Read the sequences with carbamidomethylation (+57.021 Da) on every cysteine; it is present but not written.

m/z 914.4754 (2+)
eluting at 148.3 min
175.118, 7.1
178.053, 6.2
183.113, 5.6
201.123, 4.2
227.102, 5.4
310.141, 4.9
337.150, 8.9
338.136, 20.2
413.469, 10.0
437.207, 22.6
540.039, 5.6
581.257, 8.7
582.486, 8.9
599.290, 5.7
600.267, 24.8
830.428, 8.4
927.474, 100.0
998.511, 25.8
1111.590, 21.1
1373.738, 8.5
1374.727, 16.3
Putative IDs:
1. VEQIETQVASEAATVPR 60%
2. another sequence or form 40%
Precursor neutral mass: 1826.936 Da
Matched peaks: 175.118 is y1, 201.123 is a2, 830.428 is y8, 927.474 is b8, 998.511 is b9, 1111.590 is y11-NH3

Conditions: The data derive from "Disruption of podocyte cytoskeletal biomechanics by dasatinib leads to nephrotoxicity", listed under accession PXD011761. The sample analysed here came from Mus musculus. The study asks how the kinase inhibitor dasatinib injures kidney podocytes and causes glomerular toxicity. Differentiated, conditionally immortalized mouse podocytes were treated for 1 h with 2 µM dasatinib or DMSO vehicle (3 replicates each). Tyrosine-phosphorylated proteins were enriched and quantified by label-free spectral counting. Experimental condition: strain: conditionally immortalized mouse podocyte line; material: differentiated podocytes (cultured cells); treatment: dasatinib; dose: 2 µM; time: 1 h treatment; extract: phosphotyrosine immunoprecipitation, in-gel trypsin digest. Proteins were cut into peptides with trypsin. What were the spectra measured on? Q Exactive.